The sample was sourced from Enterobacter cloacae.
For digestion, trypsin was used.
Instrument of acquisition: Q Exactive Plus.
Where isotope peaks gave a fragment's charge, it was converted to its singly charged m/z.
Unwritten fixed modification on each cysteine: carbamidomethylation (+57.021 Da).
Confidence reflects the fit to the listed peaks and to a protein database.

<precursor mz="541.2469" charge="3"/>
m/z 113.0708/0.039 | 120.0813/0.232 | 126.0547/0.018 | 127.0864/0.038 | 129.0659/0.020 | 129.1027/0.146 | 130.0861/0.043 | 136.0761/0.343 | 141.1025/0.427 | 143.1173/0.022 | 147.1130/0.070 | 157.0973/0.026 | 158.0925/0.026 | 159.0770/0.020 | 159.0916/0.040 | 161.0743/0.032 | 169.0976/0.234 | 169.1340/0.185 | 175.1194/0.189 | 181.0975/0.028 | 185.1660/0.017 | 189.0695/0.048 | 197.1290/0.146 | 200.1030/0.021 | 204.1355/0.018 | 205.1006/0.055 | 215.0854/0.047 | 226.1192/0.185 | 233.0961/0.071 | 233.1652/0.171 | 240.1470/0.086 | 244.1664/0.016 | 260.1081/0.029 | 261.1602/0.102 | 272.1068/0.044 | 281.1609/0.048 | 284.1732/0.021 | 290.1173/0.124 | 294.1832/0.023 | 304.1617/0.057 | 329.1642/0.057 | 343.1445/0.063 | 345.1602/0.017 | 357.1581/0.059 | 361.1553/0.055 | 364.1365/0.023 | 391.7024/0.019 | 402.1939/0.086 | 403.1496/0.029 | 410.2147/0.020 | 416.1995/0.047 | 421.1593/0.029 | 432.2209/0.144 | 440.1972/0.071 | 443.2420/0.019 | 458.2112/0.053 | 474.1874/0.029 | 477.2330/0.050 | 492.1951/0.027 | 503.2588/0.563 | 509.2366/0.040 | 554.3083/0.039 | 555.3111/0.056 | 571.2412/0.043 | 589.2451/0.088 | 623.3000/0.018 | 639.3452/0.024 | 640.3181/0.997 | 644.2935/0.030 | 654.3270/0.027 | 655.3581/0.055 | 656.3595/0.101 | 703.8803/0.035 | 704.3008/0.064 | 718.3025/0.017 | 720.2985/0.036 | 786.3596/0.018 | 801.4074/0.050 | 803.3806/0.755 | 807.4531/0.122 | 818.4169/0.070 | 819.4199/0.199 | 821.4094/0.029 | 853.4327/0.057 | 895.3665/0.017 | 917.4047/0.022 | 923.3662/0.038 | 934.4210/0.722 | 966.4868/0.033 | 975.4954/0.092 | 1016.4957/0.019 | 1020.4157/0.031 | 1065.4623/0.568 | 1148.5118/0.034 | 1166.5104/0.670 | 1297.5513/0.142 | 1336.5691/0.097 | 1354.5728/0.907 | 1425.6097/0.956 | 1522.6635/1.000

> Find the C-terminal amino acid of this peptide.
Arginine, written R.

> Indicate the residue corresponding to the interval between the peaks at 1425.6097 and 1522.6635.
Spacing 97.0538 -> proline (P), residue mass 97.0528.

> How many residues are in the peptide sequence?
14 residues in total.

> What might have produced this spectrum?
  VPAGMTMMYHAQER [99%]

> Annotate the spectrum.
129.0659 -> AG internal, 136.0761 -> immonium Y, 141.1025 -> PA-28 internal, 158.0925 -> y1-17, 161.0743 -> GM-28 internal, 169.0976 -> PA internal, 169.1340 -> a2, 175.1194 -> y1, 189.0695 -> GM internal, 197.1290 -> b2, 200.1030 -> AQ internal, 205.1006 -> MT-28 internal, 215.0854 -> MT-18 internal, 226.1192 -> PAG internal, 233.0961 -> MT internal, 260.1081 -> AGM internal, 272.1068 -> GMT-18 internal, 290.1173 -> GMT internal, 304.1617 -> y2, 357.1581 -> PAGM internal, 361.1553 -> AGMT internal, 364.1365 -> MTM internal, 402.1939 -> y6(2+), 421.1593 -> GMTM internal, 432.2209 -> y3, 458.2112 -> PAGMT internal, 503.2588 -> y4, 589.2451 -> PAGMTM internal, 640.3181 -> y5, 704.3008 -> y12-18(2+), 786.3596 -> y6-17, 803.3806 -> y6, 934.4210 -> y7, 1065.4623 -> y8, 1166.5104 -> y9, 1297.5513 -> y10, 1336.5691 -> y11-18, 1354.5728 -> y11, 1425.6097 -> y12, 1522.6635 -> y13

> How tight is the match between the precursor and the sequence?
-1.4 ppm, based on a calculated m/z of 541.2476.

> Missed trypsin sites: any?
None.

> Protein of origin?
nitrate reductase (quinone) (narG, A0A0M7FS74), residues 1155 to 1168 (other genes whose proteins hold it: 8).